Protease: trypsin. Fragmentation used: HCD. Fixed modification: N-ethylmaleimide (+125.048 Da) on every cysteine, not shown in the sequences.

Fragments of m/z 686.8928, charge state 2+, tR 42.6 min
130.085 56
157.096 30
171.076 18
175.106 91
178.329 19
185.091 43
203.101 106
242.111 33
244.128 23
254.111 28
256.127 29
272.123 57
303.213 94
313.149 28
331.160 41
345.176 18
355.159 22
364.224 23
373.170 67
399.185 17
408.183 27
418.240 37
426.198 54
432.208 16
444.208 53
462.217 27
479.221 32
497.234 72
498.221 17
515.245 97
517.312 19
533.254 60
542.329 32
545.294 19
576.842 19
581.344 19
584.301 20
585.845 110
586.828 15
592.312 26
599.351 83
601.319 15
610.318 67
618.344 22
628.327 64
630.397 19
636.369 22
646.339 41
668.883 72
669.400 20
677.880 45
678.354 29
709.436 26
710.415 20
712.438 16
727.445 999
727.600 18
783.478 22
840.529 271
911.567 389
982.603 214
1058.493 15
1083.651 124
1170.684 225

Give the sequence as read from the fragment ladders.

Precursor (2+) at m/z 686.8928: neutral mass 1371.771 Da.

With water plus a proton (19.018) as the starting point, the y ladder from the C-terminus reads:
y2 303.213: +284.195 = possibly K + R (order not shown)
y3 418.240: +115.027 = D
y4 517.312: +99.072 = V
y5 630.397: +113.085 = L/I
y6 727.445: +97.048 = P
y7 840.529: +113.084 = L/I
y8 911.567: +71.038 = A
y9 982.603: +71.036 = A
y10 1083.651: +101.048 = T
y11 1170.684: +87.033 = S
From the last y ion up to MH+: 202.09 = possibly A + M, or T + T (order not shown)

b-ion ladder, read starting at the N-terminus, from a single proton (1.007):
b2 203.101: +202.094 = possibly A + M, or T + T (order not shown)
b? 462.217: +259.116 = possibly K + M, or M + Q (order not shown)
b? 533.254: +71.037 = A
b? 646.339: +113.085 = L/I

So far the sequence reads [gap 202.094]STAALPLVD[gap 284.195], with masses in place of the unread parts. I and L are not distinguished.

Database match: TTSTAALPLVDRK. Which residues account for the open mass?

TT accounts for the 202.094 gap (calc. 202.095).
RK accounts for the 284.195 gap (calc. 284.196).
Calculated mass 1371.772 Da; observed 1371.771 Da.

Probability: 0.99
Annotated peaks: y1-17 = 130.09 | a2 = 175.11 | b2-18 = 185.09 | b2 = 203.10 | internal TAA = 244.13 | b3-18 = 272.12 | y2 = 303.21 | internal STAA = 331.16 | y6(2+) = 364.22 | b4-18 = 373.17 | y3 = 418.24 | b5-18 = 444.21 | b5 = 462.22 | b6-18 = 515.25 | y4 = 517.31 | b6 = 533.25 | y10(2+) = 542.33 | y11-18(2+) = 576.84 | internal PLVDR = 581.34 | y11(2+) = 585.85 | a7 = 618.34 | b7-18 = 628.33 | y5 = 630.40 | y12(2+) = 636.37 | b7 = 646.34 | parent-18(2+) = 677.88 | y6-18 = 709.44 | y6-17 = 710.42 | y6 = 727.45 | y7 = 840.53 | y8 = 911.57 | y9 = 982.60 | y10 = 1083.65 | y11 = 1170.68